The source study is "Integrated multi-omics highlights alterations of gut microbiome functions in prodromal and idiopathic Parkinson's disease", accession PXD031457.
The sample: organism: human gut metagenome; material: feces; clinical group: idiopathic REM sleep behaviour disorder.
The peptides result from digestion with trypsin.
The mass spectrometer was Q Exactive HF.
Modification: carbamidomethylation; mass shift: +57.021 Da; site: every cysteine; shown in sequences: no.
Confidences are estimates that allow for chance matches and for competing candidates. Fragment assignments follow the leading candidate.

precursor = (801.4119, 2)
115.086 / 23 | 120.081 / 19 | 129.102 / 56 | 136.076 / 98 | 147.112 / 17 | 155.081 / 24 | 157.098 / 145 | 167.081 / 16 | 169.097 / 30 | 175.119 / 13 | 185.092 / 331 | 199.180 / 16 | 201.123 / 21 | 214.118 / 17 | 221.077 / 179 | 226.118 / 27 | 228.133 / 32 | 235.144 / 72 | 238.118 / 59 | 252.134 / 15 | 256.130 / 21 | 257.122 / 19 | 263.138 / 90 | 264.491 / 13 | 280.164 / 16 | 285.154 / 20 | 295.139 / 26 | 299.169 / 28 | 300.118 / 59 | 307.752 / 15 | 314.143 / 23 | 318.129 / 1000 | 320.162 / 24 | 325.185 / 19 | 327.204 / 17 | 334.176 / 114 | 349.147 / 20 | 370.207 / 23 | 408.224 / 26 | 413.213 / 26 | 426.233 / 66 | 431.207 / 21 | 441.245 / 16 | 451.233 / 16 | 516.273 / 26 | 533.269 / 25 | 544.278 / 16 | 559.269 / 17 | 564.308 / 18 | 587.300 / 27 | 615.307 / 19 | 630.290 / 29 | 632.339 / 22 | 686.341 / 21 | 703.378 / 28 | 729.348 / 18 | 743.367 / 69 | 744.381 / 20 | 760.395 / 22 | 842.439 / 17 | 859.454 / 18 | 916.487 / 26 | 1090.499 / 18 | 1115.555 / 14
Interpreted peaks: y2 +SD 221.08; y3 +P 318.13; y4 +L 431.21; y7 +PAS 686.34; y8 +G 743.37; b2 +VY 263.14; b3 +A 334.18; b6 +INA 632.34; b7 +A 703.38; b8 +G 760.40; b9 +V 859.45; b10 +G 916.49; y3-18 300.12; b5-17 544.28; b6-17 615.31; a2 235.14; internal GV-28 129.10; internal GP 155.08; internal GV 157.10; internal PS-18 167.08; internal PA 169.10; internal PS 185.09; internal SL 201.12; internal GVG 214.12; internal GPA 226.12; internal IN 228.13; internal PAS-18 238.12; internal PAS 256.13; internal NAA 257.12; internal AGVG 285.15; internal AIN 299.17; internal NAAG 314.14; internal VGPA 325.19; internal AINA 370.21; Y immonium 136.08
Peptide matches:
* VYAINAAGVGPASLPSD (confidence 99%)
Modifications: none; Molecular formula: C71H112N18O24; Calculated monoisotopic mass: 1600.8097 Da; Mass error: -0.3 ppm; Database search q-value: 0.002; Cleavage: one end was not made by the enzyme